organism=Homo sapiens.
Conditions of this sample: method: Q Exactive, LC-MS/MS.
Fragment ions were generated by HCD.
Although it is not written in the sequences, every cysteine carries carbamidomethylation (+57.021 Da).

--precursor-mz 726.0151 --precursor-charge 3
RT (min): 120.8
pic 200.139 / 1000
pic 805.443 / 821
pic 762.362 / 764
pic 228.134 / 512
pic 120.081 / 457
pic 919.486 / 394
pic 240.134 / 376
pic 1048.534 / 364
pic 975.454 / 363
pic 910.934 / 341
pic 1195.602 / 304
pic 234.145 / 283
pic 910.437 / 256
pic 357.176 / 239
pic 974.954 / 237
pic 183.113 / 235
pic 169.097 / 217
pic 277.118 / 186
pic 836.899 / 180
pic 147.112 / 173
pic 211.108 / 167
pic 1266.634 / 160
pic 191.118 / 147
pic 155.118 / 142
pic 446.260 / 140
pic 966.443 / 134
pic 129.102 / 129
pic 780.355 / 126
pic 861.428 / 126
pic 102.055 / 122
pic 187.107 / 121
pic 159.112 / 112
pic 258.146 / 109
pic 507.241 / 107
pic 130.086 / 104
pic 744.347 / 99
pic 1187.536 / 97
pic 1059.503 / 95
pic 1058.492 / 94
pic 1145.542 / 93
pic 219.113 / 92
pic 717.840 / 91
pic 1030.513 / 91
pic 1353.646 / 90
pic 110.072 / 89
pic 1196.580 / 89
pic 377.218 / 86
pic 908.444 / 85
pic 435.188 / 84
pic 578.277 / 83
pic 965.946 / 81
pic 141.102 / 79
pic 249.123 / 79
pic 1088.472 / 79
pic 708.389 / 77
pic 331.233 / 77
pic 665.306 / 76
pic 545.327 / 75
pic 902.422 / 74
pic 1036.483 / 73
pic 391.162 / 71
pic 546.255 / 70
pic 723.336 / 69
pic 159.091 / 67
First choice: NLEFLNNGEHFVPSAGTDSK, almost certain, 99%
Mods: none | Mass error: +0.1 ppm | Backbone bonds with an ion: 12 of 19 | Protein's organism: Homo sapiens
Ion assignments:
imm E: 102.055
imm H: 110.072
imm F: 120.081
y1-18: 129.102
y1-17: 130.086
y1: 147.112
a2: 200.139
b2-17: 211.108
b2: 228.134
y2: 234.145
internal EF-28: 249.123
internal EF: 277.118
b3: 357.176
y5: 507.241
y6: 578.277
y7: 665.306
y14^2: 723.336
y8-18: 744.347
y8: 762.362
y15^2: 780.355
y16^2: 836.899
y9: 861.428
y17^2: 910.437
y17^2 isotope: 910.934
y18-18^2: 965.946
y18-17^2: 966.443
y18^2: 974.954
y18^2 isotope: 975.454